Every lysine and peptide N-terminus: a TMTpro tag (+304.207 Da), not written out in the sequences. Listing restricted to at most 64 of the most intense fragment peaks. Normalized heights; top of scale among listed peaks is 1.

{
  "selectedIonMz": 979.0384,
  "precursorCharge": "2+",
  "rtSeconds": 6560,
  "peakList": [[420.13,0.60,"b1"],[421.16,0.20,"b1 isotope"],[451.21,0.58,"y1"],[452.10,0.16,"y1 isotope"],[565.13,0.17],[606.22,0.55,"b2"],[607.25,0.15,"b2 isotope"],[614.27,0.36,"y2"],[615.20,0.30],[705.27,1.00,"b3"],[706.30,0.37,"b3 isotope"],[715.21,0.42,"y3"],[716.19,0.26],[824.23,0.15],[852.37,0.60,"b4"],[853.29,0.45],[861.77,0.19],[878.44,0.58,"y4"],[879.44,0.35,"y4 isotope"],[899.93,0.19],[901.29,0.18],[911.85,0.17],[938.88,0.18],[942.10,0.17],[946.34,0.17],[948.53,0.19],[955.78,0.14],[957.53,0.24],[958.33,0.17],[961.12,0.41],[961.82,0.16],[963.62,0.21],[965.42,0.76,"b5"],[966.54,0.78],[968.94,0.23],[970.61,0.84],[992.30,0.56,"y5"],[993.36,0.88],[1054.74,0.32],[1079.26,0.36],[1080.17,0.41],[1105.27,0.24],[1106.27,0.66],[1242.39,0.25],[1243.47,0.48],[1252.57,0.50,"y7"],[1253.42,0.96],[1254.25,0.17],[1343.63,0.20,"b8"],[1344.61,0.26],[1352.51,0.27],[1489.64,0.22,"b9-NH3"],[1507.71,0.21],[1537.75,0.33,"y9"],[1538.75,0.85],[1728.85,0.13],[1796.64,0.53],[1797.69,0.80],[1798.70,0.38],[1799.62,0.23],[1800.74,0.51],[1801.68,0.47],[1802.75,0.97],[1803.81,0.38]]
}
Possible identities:
1. DWVFINYTYK	weak, 50%
2. DWVFLNYTYK	weak, 50%

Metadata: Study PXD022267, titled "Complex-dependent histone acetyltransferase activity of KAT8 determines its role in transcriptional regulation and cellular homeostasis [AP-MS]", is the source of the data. Taxonomy: Homo sapiens. The sample: strain: THP-1; material: cells, anti-FLAG immunoprecipitate; treatment: anti-FLAG pull-down; mixed bait: parental, FLAG-KANSL2, FLAG-KANSL3, FLAG-KAT8. The enzyme used for digestion was trypsin. The spectra come from Orbitrap Fusion Lumos, and fragmentation was by CID. MS2 resolution: low (0.5 m/z tolerance).